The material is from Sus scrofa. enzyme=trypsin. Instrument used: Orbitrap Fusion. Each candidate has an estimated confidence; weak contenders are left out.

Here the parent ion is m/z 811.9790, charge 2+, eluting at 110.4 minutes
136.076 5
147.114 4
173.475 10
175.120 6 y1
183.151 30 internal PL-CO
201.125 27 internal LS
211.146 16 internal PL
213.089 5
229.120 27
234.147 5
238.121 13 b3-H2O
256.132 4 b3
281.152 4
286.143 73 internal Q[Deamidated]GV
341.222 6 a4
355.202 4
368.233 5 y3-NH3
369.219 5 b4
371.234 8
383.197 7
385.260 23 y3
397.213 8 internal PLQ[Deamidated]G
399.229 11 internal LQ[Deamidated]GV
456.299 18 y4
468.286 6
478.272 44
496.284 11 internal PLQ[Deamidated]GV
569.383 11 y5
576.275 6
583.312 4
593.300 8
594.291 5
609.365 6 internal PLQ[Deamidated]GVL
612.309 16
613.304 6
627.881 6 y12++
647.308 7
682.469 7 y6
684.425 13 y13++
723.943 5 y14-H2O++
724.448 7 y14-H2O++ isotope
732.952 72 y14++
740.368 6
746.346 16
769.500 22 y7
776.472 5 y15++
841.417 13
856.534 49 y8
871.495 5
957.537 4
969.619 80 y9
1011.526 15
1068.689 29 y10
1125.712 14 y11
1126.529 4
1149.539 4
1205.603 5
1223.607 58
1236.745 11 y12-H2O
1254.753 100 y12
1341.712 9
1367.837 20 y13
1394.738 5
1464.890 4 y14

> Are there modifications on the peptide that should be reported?
Affirmative: deamidation on Q5.

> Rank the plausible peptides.
ASPLQ[Deamidated]GVLSSLLAPLR [99%]

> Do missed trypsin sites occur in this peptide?
It has none.

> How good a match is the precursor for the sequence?
Taking 811.9774 as the calculated m/z, the error equals +1.9 ppm.